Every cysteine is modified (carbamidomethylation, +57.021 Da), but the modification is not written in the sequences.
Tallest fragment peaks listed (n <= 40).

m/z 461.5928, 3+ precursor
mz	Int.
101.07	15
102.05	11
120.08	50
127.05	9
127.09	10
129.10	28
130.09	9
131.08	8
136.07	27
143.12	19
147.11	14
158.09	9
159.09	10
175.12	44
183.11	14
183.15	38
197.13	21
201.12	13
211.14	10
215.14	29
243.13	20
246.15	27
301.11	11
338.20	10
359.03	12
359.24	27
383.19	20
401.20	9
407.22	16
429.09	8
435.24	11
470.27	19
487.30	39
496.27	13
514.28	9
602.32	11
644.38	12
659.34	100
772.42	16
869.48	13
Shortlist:
- ELISAPIGDQIAR, 0.99
Mods: none; Calculated monoisotopic mass: 1381.7565 Da; Mass error: +0.0 ppm; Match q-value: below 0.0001; Protein match: Small ribosomal subunit protein eS1 (PHATRDRAFT_17545, B7FPM3); Residues: 187-199; Taxon: Phaeodactylum tricornutum; Neutral mass: 1381.757 Da; Order not shown by the fragments: E1-L2, I3-A5
Interpreted peaks: 101.07 = imm. Q, 102.05 = a1, 158.09 = y1-NH3, 175.12 = y1, 183.11 = IS-H2O internal, 183.15 = PI-CO internal, 201.12 = IS internal, 211.14 = PI internal, 215.14 = a2, 243.13 = b2, 246.15 = y2, 301.11 = GDQ internal, 338.20 = b3-H2O, 359.24 = y3, 383.19 = PIGD internal, 435.24 = y8^2, 470.27 = y4-NH3, 487.30 = y4, 496.27 = b5-H2O, 514.28 = b5, 602.32 = y5, 659.34 = y6, 772.42 = y7, 869.48 = y8

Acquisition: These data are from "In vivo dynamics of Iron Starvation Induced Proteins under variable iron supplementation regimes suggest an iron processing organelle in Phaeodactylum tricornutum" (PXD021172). The sample under study is from Phaeodactylum tricornutum. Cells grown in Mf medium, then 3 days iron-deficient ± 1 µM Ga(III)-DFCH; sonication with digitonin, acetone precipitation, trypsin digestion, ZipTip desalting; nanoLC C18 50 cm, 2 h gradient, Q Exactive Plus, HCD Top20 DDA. Recorded for this sample: material: cells. Digestion enzyme: trypsin. Run on Q Exactive Plus.